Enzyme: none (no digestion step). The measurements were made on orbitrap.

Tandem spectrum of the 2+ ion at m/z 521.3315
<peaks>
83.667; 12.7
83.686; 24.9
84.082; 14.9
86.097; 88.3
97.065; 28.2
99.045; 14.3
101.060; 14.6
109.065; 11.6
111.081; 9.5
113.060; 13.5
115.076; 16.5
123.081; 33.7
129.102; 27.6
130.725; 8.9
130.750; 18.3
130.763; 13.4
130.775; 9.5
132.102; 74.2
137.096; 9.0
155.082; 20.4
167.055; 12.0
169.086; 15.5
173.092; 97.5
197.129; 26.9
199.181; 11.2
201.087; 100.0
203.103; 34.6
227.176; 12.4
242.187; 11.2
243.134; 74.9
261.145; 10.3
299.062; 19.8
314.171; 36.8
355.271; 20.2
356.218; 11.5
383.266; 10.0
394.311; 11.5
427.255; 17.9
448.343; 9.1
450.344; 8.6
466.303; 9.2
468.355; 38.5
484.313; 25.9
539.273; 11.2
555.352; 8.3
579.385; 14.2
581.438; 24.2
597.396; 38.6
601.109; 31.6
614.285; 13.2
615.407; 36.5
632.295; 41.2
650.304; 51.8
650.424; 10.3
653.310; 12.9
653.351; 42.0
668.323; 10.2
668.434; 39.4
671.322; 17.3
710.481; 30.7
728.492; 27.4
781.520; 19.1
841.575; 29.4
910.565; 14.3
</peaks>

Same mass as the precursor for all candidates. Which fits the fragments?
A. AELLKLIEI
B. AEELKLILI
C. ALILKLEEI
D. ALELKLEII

Pick A, AELLKLIEI. Matched b and y ions by option: 12 for A, 4 for B, 4 for C and 8 for D.

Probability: 0.99
Marked peaks: imm K-NH3 = 84.082 | imm L/I = 86.097 | y1+ = 132.102 | a2+ = 173.092 | LL-CO internal = 199.181 | b2+ = 201.087 | LL internal = 227.176 | LK internal = 242.187 | y2-H2O+ = 243.134 | y2+ = 261.145 | b3+ = 314.171 | LLK internal = 355.271 | y3-H2O+ = 356.218 | b4+ = 427.255 | LLKL internal = 468.355 | ELLK internal = 484.313 | b5+ = 555.352 | y5-H2O+ = 597.396 | y5+ = 615.407 | b6-H2O+ = 650.424 | b6+ = 668.434 | y6-H2O+ = 710.481 | y6+ = 728.492 | b7+ = 781.520 | y7+ = 841.575 | b8+ = 910.565